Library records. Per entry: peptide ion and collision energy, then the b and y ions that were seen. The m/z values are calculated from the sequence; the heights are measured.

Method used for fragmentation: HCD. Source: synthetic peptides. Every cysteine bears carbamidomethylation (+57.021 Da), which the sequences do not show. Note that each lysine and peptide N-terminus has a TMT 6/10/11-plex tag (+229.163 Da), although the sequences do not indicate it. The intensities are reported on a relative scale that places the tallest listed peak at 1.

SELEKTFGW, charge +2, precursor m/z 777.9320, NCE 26
317.202 0.08 b1
446.245 0.25 b2
510.235 0.03 y4
523.318 0.29 b5 2+
559.329 0.16 b3
573.842 0.49 b6 2+
647.376 1.00 b7 2+
675.887 0.73 b8 2+
688.371 0.26 b4
867.493 0.34 y5
996.535 0.16 y6
1045.629 0.05 b5
1109.619 0.27 y7
1146.677 0.05 b6
1238.662 0.12 y8

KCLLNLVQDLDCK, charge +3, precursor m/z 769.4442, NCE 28
268.657 0.01 y2 2+
294.218 0.02 b1 2+
374.233 0.05 b2 2+
376.276 0.13 y1
430.775 0.14 b3 2+
487.317 0.23 b4 2+
504.255 0.04 y6 2+
536.306 0.44 y2
544.339 0.87 b5 2+
553.789 0.02 y7 2+
600.881 1.00 b6 2+
650.415 0.76 b7 2+
651.333 0.29 y3
714.444 0.31 b8 2+
747.459 0.01 b2
764.417 0.46 y4
771.958 0.52 b9 2+
828.500 0.10 b10 2+
860.543 0.03 b3
879.444 0.36 y5
886.013 0.20 b11 2+
966.028 0.02 b12 2+
973.627 0.06 b4
1007.503 0.47 y6
1087.670 0.09 b5
1106.571 0.20 y7
1200.754 0.08 b6
1219.655 0.05 y8
1299.822 0.07 b7
1333.698 0.06 y9
1427.881 0.01 b8
1446.782 0.02 y10
1542.908 0.01 b9

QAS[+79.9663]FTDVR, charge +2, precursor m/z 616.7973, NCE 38
175.119 0.30 y1
274.187 1.00 y2
358.229 0.14 b1
429.266 0.07 b2
637.330 0.02 y5

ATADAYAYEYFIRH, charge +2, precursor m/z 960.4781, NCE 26
156.077 0.18 y1
301.207 0.25 b1
312.178 0.07 y2
402.255 0.14 b2
473.292 0.12 b3
572.330 0.09 y4
588.319 0.80 b4
659.356 0.11 b5
735.394 0.23 y5
822.419 0.15 b6
864.436 0.08 y6
882.943 1.00 b13 2+
893.457 0.13 b7
1027.500 0.09 y7
1098.537 0.07 y8
1185.562 0.18 b9
1261.600 0.07 y9
1332.637 0.48 y10
1348.626 0.07 b10
1518.701 0.06 y12
1619.749 0.06 y13

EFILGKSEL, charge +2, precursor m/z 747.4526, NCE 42
132.102 0.01 y1
359.213 0.98 b1
506.281 1.00 b2
573.868 0.07 b6 2+
617.384 0.06 b7 2+
619.365 0.65 b3
681.905 0.07 b8 2+
705.434 0.10 y4
732.449 0.28 b4
762.456 0.38 y5
789.471 0.14 b5
875.540 0.28 y6
988.624 0.09 y7
1135.692 0.07 y8

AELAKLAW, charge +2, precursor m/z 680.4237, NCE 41
205.097 0.27 y1
301.207 0.42 b1
430.250 1.00 b2
486.318 0.52 b5 2+
542.860 0.33 b6 2+
543.334 0.59 b3
578.379 0.21 b7 2+
614.371 0.56 b4
746.476 0.17 y4
817.513 0.34 y5
930.597 0.23 y6
1059.640 0.09 y7